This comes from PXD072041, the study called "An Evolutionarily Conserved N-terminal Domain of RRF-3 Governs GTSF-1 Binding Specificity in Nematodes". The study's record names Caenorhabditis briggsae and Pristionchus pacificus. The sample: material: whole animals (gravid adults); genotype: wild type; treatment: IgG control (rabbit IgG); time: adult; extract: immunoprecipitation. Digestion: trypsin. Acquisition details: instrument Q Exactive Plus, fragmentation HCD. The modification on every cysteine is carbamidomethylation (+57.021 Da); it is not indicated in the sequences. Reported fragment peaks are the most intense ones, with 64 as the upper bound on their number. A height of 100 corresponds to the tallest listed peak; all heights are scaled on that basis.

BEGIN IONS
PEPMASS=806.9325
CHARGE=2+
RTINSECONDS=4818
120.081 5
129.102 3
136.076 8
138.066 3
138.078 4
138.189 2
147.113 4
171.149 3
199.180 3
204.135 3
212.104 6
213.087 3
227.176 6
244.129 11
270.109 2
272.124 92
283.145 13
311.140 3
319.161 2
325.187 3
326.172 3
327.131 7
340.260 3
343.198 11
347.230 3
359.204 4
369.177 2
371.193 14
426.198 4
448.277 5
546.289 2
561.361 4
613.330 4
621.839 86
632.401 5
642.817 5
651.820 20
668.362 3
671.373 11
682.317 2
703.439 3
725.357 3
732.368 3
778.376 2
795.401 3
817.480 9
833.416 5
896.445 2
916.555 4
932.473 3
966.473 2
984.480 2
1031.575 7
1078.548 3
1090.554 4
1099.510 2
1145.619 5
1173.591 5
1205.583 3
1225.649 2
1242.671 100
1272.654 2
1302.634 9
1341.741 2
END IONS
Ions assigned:
mz,ion
147.113,y1 +K
347.230,y3 +SI
448.277,y4 +T
561.361,y5 +I
632.401,y6 +A
703.439,y7 +A
817.480,y8 +N
916.555,y9 +V
1031.575,y10 +D
1145.619,y11 +N
1242.671,y12 +P
621.839,y12++
1341.741,y13 +V
671.373,y13++
272.124,b3 +GDV
371.193,b4 +V
129.102,y1-H2O
1225.649,y12-NH3
613.330,y12-NH3++
778.376,b8-H2O
244.129,a3
343.198,a4
212.104,PN internal
327.131,PND internal
426.198,VPND internal
Suggested sequence: GDVVPNDVNAAITSIK
ID confidence: very strong, 99%
Other candidates: n/a
PTMs: none
Molecular formula: C69H117N19O25
Explained intensity: 72%
Cleavages seen: 12 of 15
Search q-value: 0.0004
Protein match: Tubulin alpha chain (WBGene00089769, A0A2A6BEL8)
Observed mass: 1611.850 Da
Residues whose order the peaks leave open: G1-V3, S14-I15